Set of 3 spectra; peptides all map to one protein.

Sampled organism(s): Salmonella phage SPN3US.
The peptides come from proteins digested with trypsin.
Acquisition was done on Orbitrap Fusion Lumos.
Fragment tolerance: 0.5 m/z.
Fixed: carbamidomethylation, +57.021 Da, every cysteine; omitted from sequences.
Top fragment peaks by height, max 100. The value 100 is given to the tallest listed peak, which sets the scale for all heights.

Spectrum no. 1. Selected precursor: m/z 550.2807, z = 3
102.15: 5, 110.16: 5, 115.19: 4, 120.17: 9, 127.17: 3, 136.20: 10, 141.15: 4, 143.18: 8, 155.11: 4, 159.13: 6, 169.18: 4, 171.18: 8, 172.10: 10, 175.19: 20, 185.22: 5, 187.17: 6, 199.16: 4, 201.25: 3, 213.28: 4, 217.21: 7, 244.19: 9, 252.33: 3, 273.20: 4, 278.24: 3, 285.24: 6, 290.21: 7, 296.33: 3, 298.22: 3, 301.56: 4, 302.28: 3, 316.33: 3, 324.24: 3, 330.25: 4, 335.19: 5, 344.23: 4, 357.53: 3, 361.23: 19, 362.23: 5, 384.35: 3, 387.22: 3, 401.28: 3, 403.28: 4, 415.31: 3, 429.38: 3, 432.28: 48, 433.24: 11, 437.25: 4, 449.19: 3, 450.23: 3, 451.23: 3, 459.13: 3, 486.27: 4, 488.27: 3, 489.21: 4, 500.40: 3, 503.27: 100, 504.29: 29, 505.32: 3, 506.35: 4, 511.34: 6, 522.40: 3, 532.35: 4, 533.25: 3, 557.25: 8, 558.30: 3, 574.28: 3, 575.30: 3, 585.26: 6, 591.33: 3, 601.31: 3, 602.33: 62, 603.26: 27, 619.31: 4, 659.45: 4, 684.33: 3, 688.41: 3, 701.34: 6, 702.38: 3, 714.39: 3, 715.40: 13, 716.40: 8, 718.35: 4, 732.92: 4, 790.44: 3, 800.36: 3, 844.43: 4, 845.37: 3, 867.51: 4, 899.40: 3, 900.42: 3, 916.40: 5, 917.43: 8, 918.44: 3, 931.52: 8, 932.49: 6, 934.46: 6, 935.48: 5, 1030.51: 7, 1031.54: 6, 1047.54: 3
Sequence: GNYNGIVSEIVAAADR
Confidence in the match: firm
Interpreted peaks:
* 136.20 = imm Y
* 155.11 = b2-NH3+
* 172.10 = b2+
* 175.19 = y1+
* 290.21 = y2+
* 335.19 = b3+
* 361.23 = y3+
* 362.23 = y3+ iso1
* 432.28 = y4+
* 433.24 = y4+ iso1
* 449.19 = b4+
* 488.27 = b5-H2O+
* 489.21 = b5-NH3+
* 503.27 = y5+
* 504.29 = y5+ iso1
* 602.33 = y6+
* 603.26 = y6+ iso1
* 619.31 = b6+
* 701.34 = b7-NH3+
* 702.38 = b7-NH3+ iso1
* 715.40 = y7+
* 718.35 = b7+
* 844.43 = y8+
* 845.37 = y8+ iso1
* 931.52 = y9+
* 934.46 = b9+
* 1047.54 = b10+

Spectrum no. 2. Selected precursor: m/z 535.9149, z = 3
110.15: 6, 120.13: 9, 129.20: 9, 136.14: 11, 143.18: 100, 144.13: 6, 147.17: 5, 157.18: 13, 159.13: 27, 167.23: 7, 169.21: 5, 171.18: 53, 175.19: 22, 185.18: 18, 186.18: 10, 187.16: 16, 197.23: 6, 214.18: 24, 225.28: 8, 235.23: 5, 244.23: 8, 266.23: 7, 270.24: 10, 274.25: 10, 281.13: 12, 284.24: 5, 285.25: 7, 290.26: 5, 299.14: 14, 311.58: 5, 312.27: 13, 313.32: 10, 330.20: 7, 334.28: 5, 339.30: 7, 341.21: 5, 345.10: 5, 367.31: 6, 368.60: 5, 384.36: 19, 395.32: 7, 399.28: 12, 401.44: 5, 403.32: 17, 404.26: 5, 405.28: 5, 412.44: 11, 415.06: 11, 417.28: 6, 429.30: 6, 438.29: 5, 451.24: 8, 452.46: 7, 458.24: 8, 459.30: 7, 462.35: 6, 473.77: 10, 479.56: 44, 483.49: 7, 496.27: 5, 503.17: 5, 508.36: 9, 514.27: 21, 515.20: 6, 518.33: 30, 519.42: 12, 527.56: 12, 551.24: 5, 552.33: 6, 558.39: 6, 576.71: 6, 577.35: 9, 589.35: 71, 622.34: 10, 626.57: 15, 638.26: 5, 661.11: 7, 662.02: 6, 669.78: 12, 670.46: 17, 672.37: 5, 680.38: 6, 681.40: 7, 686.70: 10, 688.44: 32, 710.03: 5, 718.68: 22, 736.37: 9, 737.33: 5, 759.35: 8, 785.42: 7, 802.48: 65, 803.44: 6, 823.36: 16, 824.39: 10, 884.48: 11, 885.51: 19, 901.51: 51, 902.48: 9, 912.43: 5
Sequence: GIPSVDDVSNYM[+15.9949]HR
Confidence in the match: firm
Interpreted peaks:
* 110.15 = imm H
* 136.14 = imm Y
* 143.18 = a2+
* 171.18 = b2+
* 175.19 = y1+
* 312.27 = y2+
* 479.56 = y12+++
* 622.34 = y4+
* 626.57 = y10++
* 669.78 = y11++
* 718.68 = y12++
* 736.37 = y5+
* 737.33 = y5+ iso1
* 823.36 = y6+
* 824.39 = y6+ iso1

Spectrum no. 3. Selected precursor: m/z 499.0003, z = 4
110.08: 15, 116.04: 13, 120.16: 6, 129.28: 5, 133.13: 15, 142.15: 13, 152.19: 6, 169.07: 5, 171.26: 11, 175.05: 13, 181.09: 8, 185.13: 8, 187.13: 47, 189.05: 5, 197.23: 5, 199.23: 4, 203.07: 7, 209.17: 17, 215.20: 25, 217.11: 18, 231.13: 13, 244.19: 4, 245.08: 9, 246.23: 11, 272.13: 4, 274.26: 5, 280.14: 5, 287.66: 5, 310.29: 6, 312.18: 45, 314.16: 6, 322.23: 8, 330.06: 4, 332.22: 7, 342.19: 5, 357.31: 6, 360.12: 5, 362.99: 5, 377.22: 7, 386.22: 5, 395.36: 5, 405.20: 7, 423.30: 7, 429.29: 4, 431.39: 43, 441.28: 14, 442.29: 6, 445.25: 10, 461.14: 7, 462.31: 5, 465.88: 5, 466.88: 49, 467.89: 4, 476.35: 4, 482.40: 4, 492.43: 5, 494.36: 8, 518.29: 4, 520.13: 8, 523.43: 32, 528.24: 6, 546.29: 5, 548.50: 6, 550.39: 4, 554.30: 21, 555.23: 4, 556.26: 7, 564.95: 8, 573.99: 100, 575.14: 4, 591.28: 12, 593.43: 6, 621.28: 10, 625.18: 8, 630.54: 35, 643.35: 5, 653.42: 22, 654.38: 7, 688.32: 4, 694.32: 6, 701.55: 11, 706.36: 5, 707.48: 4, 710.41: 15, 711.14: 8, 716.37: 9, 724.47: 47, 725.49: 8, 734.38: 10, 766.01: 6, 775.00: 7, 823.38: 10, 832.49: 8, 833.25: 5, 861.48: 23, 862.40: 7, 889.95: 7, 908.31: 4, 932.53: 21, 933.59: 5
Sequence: LTDDECLTIAHAVLEHR
Confidence in the match: firm
Interpreted peaks:
* 110.08 = imm H
* 175.05 = y1+
* 187.13 = a2+
* 215.20 = b2+
* 312.18 = y2+
* 431.39 = y7++
* 441.28 = y3+
* 442.29 = y3+ iso1
* 445.25 = b4+
* 466.88 = y8++
* 523.43 = y9++
* 554.30 = y4+
* 555.23 = y4+ iso1
* 556.26 = b5-H2O+
* 573.99 = y10++
* 630.54 = y11++
* 653.42 = y5+
* 654.38 = y5+ iso1
* 701.55 = y12-H2O++
* 710.41 = y12++
* 716.37 = b6-H2O+
* 724.47 = y6+
* 725.49 = y6+ iso1
* 734.38 = b6+
* 775.00 = y13++
* 823.38 = y14-H2O++
* 832.49 = y14++ or b15-H2O++
* 861.48 = y7+
* 862.40 = y7+ iso1
* 889.95 = y15++
* 932.53 = y8+
* 933.59 = y8+ iso1

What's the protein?
Putative HD domain protein (SPN3US_0251, G5DEZ4).

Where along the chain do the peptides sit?
LTDDECLTIAHAVLEHR (96-112), GNYNGIVSEIVAAADR (117-132), GIPSVDDVSNYMHR (133-146).

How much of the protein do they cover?
47 of 223 residues; coverage 21%.